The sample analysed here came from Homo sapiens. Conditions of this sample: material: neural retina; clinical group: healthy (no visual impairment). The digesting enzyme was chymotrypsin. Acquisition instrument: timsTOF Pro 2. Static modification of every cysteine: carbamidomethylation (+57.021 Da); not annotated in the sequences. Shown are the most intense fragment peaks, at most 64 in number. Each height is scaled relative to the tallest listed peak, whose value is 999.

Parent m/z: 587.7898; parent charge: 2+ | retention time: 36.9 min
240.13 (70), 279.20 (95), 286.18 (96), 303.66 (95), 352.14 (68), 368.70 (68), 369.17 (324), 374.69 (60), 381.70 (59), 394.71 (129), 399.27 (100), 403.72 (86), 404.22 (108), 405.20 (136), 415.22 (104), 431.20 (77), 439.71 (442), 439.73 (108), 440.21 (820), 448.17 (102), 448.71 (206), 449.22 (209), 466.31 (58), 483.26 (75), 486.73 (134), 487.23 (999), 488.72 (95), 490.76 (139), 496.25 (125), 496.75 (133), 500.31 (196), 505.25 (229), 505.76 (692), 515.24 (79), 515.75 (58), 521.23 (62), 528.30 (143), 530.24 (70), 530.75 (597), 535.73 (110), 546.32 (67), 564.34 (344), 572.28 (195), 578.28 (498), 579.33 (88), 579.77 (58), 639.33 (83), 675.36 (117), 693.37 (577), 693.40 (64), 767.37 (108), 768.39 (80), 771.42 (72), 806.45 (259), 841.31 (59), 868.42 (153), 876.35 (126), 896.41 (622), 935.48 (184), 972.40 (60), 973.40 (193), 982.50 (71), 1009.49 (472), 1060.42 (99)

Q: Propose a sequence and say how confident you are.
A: (-17.03)-QQELERELF
P(correct): 99%
Could also be: n/a

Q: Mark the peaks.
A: 394.71 y6-18^2+; 403.72 y6^2+; 439.71 b7-18^2+; 440.21 b7-17^2+; 448.71 b7^2+; 449.22 b7^2+ 13C; 496.25 b8-18^2+; 496.75 b8-17^2+; 505.25 b8^2+; 546.32 y4-18; 564.34 y4; 675.36 y5-18; 693.37 y5; 767.37 b6; 768.39 b6 13C; 806.45 y6; 868.42 a7; 896.41 b7; 935.48 y7; 1009.49 b8